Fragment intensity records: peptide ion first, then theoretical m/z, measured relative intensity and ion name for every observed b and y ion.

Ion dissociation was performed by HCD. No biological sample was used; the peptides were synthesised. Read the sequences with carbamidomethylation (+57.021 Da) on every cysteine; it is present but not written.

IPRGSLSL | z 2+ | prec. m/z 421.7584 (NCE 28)
132.102 669 y1
219.134 679 y2
256.153 10 b5^2
312.695 10 b6^2
356.211 90 b7^2
365.216 100 y7^2
367.245 40 b3
511.299 290 b5
624.383 959 b6
632.373 80 y6
711.415 999 b7
729.425 989 y7

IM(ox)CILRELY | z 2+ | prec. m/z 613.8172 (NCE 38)
182.081 160 y1
261.127 200 b2
295.165 30 y2
402.217 50 b6^2
421.157 130 b3
466.738 50 b7^2
534.241 20 b4
580.309 190 y4
693.393 380 y5
803.427 110 b6
806.477 310 y6
932.469 110 b7
966.508 999 y7
1113.543 80 y8

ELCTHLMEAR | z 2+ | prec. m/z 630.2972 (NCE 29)
175.119 440 y1
243.134 150 b2
246.156 879 y2
375.199 90 y3
378.695 260 y6^2
403.165 110 b3
429.219 100 y7^2
506.239 739 y4
509.234 989 y8^2
565.776 420 y9^2
619.323 849 y5
641.271 90 b5
754.355 110 b6
756.382 999 y6
857.430 769 y7
1017.460 539 y8

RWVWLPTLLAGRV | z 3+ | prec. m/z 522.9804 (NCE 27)
118.086 50 y1
258.169 50 y5^2
314.671 170 b4^2
314.711 40 y6^2
331.209 230 y3
365.235 20 y7^2
371.213 40 b5^2
402.246 619 y4
413.761 559 y8^2
442.256 110 b3
470.264 40 b7^2
515.330 589 y5
526.806 20 b8^2
628.414 170 y6
729.462 170 y7
741.419 999 b5
826.515 410 y8
939.520 170 b7
1052.604 110 b8

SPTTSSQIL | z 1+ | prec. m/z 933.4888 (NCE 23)
373.245 20 y3
387.187 50 b4
460.277 10 y4
474.219 90 b5
547.309 30 y5
561.251 60 b6
648.356 60 y6
689.310 440 b7
749.404 30 y7
802.394 999 b8
846.457 10 y8